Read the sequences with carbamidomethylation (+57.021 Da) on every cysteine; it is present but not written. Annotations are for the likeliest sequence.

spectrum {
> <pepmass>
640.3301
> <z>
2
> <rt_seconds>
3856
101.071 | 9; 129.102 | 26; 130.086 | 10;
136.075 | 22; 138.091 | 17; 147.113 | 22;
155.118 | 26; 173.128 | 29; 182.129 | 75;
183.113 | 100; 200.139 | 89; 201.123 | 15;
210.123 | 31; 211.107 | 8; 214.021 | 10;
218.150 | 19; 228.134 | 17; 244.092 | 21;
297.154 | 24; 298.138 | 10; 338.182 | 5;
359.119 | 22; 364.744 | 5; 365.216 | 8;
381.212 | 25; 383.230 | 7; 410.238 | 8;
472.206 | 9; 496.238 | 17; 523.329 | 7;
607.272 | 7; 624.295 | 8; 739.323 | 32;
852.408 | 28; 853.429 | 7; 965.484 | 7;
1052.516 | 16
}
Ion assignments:
147.113 y1 +K
218.150 y2 +A
381.212 y3 +Y
496.238 y4 +D
624.295 y5 +Q
739.323 y6 +D
852.408 y7 +L
965.484 y8 +L
1052.516 y9 +S
228.134 b2 +QV
129.102 y1-H2O
130.086 y1-NH3
201.123 y2-NH3
607.272 y5-NH3
210.123 b2-H2O
211.107 b2-NH3
297.154 b3-H2O
298.138 b3-NH3
410.238 b4-H2O
523.329 b5-H2O
101.071 a1
200.139 a2
244.092 int DQ
359.119 int DQD
472.206 int LDQD
136.075 imm. Y
ID: QVSLLDQDYAK (99%)
Modifications: none
Molecular formula: C56H90N14O20
Calculated mass: 1278.6456 Da
Backbone bonds with an ion: 9 of 10
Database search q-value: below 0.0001
Protein: Elongation factor Ts (tsf, A0A4Y3QPW3)

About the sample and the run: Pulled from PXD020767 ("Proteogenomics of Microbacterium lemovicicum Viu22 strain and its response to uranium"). Organism(s): Microbacterium sp. LEw-1055. Sample conditions: strain: Viu22. The digestion used trypsin. Data acquired on Q Exactive HF.